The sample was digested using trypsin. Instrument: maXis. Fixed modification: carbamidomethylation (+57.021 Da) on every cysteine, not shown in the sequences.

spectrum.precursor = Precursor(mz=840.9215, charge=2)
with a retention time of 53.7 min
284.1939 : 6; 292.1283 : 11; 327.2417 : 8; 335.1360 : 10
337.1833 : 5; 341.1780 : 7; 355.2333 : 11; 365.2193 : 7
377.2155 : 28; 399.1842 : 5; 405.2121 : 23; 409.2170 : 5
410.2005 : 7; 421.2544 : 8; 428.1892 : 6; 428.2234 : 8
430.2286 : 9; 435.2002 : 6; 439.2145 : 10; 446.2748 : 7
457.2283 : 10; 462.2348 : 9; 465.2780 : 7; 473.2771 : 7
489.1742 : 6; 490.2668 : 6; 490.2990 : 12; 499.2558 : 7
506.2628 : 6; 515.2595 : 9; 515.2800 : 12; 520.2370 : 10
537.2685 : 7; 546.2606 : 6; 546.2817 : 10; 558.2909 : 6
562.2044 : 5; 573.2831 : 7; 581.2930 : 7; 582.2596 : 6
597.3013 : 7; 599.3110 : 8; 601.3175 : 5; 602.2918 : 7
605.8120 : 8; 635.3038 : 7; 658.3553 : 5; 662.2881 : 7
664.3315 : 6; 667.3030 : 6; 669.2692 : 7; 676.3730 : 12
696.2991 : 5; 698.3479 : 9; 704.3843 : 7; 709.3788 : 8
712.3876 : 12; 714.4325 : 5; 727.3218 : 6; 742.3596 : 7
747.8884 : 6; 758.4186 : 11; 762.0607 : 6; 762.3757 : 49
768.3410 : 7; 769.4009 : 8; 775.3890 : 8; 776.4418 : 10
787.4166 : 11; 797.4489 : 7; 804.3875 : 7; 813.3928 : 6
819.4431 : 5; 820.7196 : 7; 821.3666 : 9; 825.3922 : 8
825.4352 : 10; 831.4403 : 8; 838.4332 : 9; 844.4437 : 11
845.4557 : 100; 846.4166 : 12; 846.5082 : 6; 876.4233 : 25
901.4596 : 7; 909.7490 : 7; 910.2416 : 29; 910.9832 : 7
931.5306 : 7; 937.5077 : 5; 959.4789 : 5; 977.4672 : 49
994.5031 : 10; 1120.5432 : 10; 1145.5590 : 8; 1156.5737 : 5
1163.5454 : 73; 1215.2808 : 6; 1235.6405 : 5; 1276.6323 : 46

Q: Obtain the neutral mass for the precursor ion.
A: From (m/z − 1.00728) × 2 we get 1679.828 Da.

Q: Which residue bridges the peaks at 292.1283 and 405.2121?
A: Observed difference: 113.0838. Matching residue: leucine or isoleucine (L/I). Residue mass: 113.0841.

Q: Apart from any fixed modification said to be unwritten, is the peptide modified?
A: No, nothing to report.

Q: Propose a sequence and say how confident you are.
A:
#1 YAGLLWTNPQQFDK [0.99]

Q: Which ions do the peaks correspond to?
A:
* 284.1939 = GLL internal
* 292.1283 = b3
* 355.2333 = AGLL internal
* 377.2155 = a4
* 405.2121 = b4
* 515.2595 = LWTN internal
* 520.2370 = y4-NH3
* 537.2685 = y4
* 762.3757 = y6
* 787.4166 = b7-H2O
* 876.4233 = y7
* 901.4596 = b8-H2O
* 977.4672 = y8
* 1163.5454 = y9
* 1276.6323 = y10